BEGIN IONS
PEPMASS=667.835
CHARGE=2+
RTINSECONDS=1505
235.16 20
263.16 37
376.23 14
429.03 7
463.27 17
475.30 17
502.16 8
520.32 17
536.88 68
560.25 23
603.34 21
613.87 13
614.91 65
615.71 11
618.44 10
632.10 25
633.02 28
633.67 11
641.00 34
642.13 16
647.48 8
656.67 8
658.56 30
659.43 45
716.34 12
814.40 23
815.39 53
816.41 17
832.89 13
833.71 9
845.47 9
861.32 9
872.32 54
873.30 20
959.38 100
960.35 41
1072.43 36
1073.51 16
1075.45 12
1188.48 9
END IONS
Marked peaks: 235.16 a2, 263.16 b2, 376.23 b3, 463.27 b4, 502.16 b5-18, 520.32 b5, 536.88 y10^2, 603.34 y5, 618.44 y11^2, 815.39 y7, 816.41 y7 M+1, 872.32 y8, 873.30 y8 M+1, 959.38 y9, 1072.43 y10, 1073.51 y10 M+1, 1075.45 b10, 1188.48 b11
Best candidate: VYISGPDNNDLK (prob. 99%)
PTMs: none | Elemental formula: C58H91N15O21 | Calculated mass: 1333.6514 Da | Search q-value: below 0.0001 | Stretches of unproven order: P6-D7, N8-D10

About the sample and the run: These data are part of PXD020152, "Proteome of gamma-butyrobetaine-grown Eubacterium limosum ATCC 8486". organism=Eubacterium limosum. Experimental condition: strain: ATCC 8486; genome: CP019962.1; material: cells; treatment: gamma-butyrobetaine as growth substrate; dose: 50 mM; medium: defined anaerobic low salt medium. Digest: trypsin. The instrument used was Orbitrap Fusion. Fragment m/z values are accurate only to about 0.5.